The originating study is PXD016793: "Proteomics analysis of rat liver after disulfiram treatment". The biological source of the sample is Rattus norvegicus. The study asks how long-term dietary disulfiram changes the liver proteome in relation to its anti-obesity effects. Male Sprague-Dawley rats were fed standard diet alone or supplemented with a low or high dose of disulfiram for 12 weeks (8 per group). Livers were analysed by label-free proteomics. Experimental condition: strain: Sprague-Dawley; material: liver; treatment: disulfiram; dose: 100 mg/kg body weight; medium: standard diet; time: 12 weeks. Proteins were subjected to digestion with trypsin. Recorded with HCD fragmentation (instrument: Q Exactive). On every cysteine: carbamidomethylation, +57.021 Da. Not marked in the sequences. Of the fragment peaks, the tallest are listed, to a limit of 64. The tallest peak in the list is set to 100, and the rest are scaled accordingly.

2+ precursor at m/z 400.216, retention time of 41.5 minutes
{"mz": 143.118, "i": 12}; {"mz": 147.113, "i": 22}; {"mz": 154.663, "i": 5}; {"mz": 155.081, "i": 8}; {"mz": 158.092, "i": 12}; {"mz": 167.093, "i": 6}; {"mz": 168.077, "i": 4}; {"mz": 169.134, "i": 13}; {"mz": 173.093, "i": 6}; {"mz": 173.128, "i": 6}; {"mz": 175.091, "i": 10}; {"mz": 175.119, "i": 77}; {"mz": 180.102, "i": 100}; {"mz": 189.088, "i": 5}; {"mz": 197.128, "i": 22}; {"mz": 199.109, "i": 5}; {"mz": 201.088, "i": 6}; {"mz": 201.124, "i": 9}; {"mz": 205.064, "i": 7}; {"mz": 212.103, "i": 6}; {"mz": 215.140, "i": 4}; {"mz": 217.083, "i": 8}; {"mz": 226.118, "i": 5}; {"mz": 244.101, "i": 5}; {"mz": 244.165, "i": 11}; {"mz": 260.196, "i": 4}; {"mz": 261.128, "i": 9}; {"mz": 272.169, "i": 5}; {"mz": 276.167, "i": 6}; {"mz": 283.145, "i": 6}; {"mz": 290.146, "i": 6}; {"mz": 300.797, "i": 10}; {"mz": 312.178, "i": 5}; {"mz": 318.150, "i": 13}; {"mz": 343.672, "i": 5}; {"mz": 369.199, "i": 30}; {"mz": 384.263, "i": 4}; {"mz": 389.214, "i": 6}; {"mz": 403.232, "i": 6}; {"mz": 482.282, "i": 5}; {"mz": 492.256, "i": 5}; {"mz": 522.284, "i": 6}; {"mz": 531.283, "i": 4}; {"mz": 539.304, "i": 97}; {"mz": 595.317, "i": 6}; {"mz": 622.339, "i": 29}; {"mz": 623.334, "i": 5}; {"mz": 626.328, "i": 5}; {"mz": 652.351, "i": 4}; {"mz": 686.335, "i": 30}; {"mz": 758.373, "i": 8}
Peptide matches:
- IM(ox)GIGHR (prob. 99%)
Mods: oxidation on M2
Molecular formula: C33H58N12O9S
Calculated mass: 798.4170 Da
Matched intensity: 50%
Protein's organism: Rattus norvegicus
Observed mass: 798.417 Da
Termini: one end was not made by the enzyme
Order not fixed by the main ion series: none
Matched peaks: 175.119 [y1]; 312.178 [y2]; 369.199 [y3]; 482.282 [y4]; 539.304 [y5]; 686.335 [y6]; 343.672 [y6 2+]; 261.128 [b2]; 318.150 [b3]; 158.092 [y1-NH3]; 522.284 [y5-NH3]; 622.339 [y6-CH4SO]; 197.128 [b2-CH4SO]; 205.064 [internal M(ox)G]